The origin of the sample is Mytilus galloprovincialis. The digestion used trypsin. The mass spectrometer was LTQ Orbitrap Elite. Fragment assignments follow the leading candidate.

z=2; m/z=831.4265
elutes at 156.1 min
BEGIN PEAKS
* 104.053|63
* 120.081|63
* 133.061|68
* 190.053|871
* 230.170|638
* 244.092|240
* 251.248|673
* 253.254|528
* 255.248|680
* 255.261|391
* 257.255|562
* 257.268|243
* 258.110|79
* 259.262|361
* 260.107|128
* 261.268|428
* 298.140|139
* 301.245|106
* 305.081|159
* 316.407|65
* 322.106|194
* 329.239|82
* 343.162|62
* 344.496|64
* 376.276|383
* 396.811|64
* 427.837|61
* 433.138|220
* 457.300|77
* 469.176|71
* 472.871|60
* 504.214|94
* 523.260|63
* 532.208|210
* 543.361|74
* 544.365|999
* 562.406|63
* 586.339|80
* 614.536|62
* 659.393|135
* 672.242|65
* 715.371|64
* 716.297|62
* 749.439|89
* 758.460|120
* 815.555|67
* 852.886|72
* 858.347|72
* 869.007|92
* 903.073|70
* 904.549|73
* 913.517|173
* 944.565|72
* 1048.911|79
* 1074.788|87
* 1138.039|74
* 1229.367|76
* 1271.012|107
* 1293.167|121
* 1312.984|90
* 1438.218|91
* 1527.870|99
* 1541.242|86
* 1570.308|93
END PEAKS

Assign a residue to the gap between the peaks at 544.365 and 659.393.
The gap is 115.028, which matches aspartate (D), residue mass 115.027.

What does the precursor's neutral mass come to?
Computed: 1660.838 Da. Method: (m/z − 1.00728) × 2.

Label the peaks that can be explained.
imm(M) 104.053; b1 190.053; cleaved tag 230.170; b2 305.081; internal DQV 343.162; y1 376.276; b3 433.138; a4 504.214; b4 532.208; y3 544.365; y4 659.393; y5 758.460

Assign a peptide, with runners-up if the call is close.
(+42.01)-M(+15.99)DQVMQLVDPAK(+229.16) [99%]

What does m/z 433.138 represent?
What appears at m/z 433.138 is b3, namely the first 3 residues (MDQ), charge 1+.

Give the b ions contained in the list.
b1, b2, b3 and b4.